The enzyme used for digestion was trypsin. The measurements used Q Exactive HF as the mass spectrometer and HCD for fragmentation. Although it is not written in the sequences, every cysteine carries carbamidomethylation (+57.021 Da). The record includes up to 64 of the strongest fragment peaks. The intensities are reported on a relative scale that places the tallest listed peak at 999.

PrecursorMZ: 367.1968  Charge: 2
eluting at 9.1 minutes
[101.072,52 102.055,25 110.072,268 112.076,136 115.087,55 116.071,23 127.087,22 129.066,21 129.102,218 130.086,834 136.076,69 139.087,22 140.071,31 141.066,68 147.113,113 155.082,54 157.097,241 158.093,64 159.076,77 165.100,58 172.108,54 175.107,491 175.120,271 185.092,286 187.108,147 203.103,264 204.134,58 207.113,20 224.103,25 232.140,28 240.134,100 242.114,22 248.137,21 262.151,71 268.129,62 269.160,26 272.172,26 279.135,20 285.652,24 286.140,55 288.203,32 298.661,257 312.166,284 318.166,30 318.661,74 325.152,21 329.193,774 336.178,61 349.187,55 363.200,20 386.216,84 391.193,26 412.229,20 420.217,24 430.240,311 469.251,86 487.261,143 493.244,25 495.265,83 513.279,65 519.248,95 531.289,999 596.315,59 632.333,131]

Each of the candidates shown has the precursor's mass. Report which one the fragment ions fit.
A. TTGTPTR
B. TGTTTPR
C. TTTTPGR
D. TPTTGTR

Option C.

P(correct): 99%
Peak identities:
y1: 175.120
y2: 232.140
y3: 329.193
y4: 430.240
y5: 531.289
y6: 632.333
b2: 203.103
y1-NH3: 158.093
y3-NH3: 312.166
y4-H2O: 412.229
y4-NH3++: 207.113
y5-H2O: 513.279
b2-H2O: 185.092
b3-H2O: 286.140
a2: 175.107
int PG-CO: 127.087
int PG: 155.082